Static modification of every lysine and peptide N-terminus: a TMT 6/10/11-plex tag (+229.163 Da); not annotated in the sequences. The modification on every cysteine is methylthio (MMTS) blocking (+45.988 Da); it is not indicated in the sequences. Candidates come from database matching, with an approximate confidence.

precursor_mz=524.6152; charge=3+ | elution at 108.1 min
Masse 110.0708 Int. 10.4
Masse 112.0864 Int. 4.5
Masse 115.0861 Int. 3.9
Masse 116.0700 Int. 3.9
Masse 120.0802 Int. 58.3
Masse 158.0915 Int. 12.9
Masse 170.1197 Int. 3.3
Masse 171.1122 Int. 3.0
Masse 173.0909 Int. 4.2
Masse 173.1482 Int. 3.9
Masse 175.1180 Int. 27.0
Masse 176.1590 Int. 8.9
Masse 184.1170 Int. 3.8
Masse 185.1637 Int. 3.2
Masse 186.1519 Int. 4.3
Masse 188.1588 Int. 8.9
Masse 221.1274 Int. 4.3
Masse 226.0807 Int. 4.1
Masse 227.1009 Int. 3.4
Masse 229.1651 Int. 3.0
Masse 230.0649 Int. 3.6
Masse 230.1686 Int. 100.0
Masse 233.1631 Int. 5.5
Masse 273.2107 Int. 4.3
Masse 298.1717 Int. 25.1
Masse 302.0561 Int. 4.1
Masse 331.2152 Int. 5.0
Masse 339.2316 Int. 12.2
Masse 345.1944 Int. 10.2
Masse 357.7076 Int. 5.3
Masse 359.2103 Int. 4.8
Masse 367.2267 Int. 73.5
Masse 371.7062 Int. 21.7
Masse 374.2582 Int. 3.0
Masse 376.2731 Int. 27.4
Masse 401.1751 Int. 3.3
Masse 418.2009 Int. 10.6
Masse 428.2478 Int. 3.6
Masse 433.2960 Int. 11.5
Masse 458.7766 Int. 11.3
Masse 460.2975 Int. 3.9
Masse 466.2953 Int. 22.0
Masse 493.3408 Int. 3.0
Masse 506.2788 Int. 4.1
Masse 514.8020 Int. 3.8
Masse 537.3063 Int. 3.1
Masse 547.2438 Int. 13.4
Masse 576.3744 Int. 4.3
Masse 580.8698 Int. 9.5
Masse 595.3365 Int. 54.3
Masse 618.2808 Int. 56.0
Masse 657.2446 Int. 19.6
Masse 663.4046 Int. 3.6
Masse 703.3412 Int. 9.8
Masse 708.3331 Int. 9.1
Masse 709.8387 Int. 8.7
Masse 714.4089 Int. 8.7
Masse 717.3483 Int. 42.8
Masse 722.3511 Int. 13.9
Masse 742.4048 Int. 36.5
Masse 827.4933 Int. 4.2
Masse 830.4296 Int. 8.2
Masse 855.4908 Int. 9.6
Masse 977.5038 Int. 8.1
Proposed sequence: HVEFLVAENER
Probability correct: 99%
Mods: only the fixed ones
Calculated mass: 1570.8306 Da
Share of listed intensity explained: 72%
Precursor neutral mass: 1570.824 Da
Fragment matches:
175.1180: y1
418.2009: y3
547.2438: y4
618.2808: y5
717.3483: y6
830.4296: y7
977.5038: y8
367.2267: b1
184.1170: b1^2+
466.2953: b2
595.3365: b3
298.1717: b3^2+
742.4048: b4
371.7062: b4^2+
855.4908: b5
428.2478: b5^2+
158.0915: y1-NH3
401.1751: y3-NH3
339.2316: a1
714.4089: a4
827.4933: a5
171.1122: internal-VA
110.0708: imm(H)
112.0864: imm(R-NH3)
120.0802: imm(F)
230.1686: tag ion

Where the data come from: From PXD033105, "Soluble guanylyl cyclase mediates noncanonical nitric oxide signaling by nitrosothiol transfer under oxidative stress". Species in the dataset: Mus musculus and Rattus norvegicus. The study asks how soluble guanylyl cyclase (GC1) alpha subunit transfers nitrosothiols to other proteins (transnitrosation) under oxidative stress, including to oxidized thioredoxin 1 and RhoA. Cysteine S-nitrosation targets were identified by TMT-labelled quantitative proteomics with biotin-switch enrichment of modified peptides. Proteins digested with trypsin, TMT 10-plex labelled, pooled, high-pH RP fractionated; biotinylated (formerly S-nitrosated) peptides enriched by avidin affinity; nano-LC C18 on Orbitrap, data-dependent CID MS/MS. The digestion used trypsin. Spectra from Q Exactive HF.